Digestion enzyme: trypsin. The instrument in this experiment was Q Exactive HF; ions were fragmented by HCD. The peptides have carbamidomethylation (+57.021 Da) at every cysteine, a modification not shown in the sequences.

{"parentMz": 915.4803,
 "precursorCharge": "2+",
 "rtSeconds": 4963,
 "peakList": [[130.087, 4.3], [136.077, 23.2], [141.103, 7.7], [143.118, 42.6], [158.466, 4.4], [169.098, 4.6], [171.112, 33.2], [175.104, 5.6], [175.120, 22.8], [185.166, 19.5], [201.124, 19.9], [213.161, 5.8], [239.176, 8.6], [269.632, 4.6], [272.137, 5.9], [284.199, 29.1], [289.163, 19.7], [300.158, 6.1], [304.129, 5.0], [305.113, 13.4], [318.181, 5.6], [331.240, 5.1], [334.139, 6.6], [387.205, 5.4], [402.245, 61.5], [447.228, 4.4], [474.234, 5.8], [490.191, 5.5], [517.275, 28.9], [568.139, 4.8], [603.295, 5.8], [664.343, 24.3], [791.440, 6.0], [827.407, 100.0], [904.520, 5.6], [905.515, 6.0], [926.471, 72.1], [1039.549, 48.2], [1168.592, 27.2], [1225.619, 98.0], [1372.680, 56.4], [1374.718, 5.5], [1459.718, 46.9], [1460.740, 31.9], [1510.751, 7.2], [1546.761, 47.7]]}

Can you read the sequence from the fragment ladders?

The precursor's neutral mass is 1828.946 Da, given m/z 915.4803 and charge 2+.

y ions in order from the C-terminus, measured from water plus a proton (19.018):
y1 175.120: +156.102 = R
y2 289.163: +114.043 = N
y3 402.245: +113.082 = L/I
y4 517.275: +115.030 = D
y5 664.343: +147.068 = F
y6 827.407: +163.064 = Y
y7 926.471: +99.064 = V
y8 1039.549: +113.078 = L/I
y9 1168.592: +129.043 = E
y10 1225.619: +57.027 = G
y11 1372.680: +147.061 = F
y12 1459.718: +87.038 = S
y13 1546.761: +87.043 = S
Last y ion to MH+: 283.19 = an open gap

b series, read from the N-terminus, starting from a proton (1.007):
b2 171.112: +170.105 = a gap consistent with A + V, or G + L/I
b3 284.199: +113.087 = L/I

Result: [170.105 Da]LSSFGELVYFDLNR, incomplete where a mass is shown. L is written for L/I.

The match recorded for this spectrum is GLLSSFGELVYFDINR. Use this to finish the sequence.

Gap 170.105 -> GL (170.106)
Whole peptide: calculated 1828.936 Da, measured 1828.946.

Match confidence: 99%
Ions assigned: imm. Y (136.077), a2 (143.118), b2 (171.112), y1 (175.120), LV-28 internal (185.166), LS internal (201.124), LV internal (213.161), y2-17 (272.137), b3 (284.199), y2 (289.163), GEL internal (300.158), FGE internal (334.139), y3 (402.245), y4 (517.275), y5 (664.343), y6 (827.407), y7 (926.471), y8 (1039.549), y9 (1168.592), y10 (1225.619), y11 (1372.680), y12 (1459.718), y13 (1546.761)